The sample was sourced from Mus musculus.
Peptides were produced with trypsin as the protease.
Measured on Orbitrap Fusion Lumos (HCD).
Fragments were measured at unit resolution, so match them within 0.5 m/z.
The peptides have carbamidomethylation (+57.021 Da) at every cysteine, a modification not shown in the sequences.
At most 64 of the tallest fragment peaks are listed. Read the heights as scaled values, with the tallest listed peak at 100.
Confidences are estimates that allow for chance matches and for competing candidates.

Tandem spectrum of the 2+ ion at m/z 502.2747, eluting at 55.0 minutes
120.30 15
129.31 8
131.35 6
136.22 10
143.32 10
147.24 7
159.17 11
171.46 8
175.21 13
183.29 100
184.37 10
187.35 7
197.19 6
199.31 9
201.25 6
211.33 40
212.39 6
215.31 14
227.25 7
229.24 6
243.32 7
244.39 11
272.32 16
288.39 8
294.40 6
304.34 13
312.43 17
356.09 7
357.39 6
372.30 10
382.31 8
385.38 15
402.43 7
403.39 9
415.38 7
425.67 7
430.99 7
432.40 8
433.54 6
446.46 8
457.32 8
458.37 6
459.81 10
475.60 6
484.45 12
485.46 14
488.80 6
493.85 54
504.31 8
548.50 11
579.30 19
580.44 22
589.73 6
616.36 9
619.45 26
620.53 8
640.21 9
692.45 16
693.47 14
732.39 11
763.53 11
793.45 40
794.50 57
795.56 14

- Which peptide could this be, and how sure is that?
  {"IPTLFCPR": 0.99}

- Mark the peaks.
  120.30 Imm-F, 175.21 y1, 183.29 a2, 211.33 b2, 272.32 y2, 294.40 b3-H2O, 312.43 b3, 432.40 y3, 579.30 y4, 692.45 y5, 732.39 b6, 793.45 y6